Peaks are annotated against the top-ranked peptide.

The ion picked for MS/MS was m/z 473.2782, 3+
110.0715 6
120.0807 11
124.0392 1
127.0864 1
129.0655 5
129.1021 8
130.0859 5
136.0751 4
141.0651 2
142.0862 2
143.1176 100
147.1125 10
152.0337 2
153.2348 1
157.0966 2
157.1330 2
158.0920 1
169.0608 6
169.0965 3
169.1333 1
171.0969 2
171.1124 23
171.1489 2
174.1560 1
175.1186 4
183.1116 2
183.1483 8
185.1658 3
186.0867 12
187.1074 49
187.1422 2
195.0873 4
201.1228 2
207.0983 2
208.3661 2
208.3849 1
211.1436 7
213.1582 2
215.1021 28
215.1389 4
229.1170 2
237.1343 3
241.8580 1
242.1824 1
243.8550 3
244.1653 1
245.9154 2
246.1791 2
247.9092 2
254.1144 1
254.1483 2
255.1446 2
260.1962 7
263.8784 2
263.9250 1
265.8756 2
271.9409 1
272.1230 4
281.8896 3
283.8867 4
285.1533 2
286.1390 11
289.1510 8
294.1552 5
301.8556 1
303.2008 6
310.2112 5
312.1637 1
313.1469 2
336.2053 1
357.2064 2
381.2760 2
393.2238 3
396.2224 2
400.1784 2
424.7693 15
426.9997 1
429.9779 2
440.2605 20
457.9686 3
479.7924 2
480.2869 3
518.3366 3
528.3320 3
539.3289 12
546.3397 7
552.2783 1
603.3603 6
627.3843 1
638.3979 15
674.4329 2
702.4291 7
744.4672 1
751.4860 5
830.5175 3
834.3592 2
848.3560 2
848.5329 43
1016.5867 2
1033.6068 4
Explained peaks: 147.1125 [y1] | 246.1791 [y2] | 303.2008 [y3] | 440.2605 [y4] | 539.3289 [y5] | 638.3979 [y6] | 751.4860 [y7] | 848.5329 [y8] | 424.7693 [y8^2+] | 1033.6068 [y10] | 171.1124 [b2] | 286.1390 [b3] | 129.1021 [y1-H2O] | 130.0859 [y1-NH3] | 480.2869 [y9-NH3^2+] | 1016.5867 [y10-NH3] | 552.2783 [b6-H2O] | 143.1176 [a2] | 157.0966 [internal-VG] | 158.0920 [internal-GQ-CO] | 183.1483 [internal-PL-CO] | 185.1658 [internal-LV-CO] | 186.0867 [internal-GQ] | 187.1074 [internal-DV-CO] | 195.0873 [internal-HG] | 201.1228 [internal-ID-CO] | 211.1436 [internal-PL] | 213.1582 [internal-LV] | 215.1021 [internal-DV] | 229.1170 [internal-ID] | 237.1343 [internal-VH] | 272.1230 [internal-DVG] | 285.1533 [internal-VGQ] | 294.1552 [internal-VHG] | 310.2112 [internal-PLV] | 393.2238 [internal-VVHG] | 396.2224 [internal-GQPL] | 400.1784 [internal-DVGQ] | 546.3397 [internal-PLVVH] | 603.3603 [internal-PLVVHG] | 110.0715 [immonium H]
Best hit: GIDVGQPLVVHGVK
Match probability: 99%
Alternative assignments: none
Backbone bonds with an ion: 11 of 13
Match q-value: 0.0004
Precursor neutral mass: 1416.813 Da

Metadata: Digestion enzyme: trypsin. Spectra from Q Exactive, fragmentation method HCD.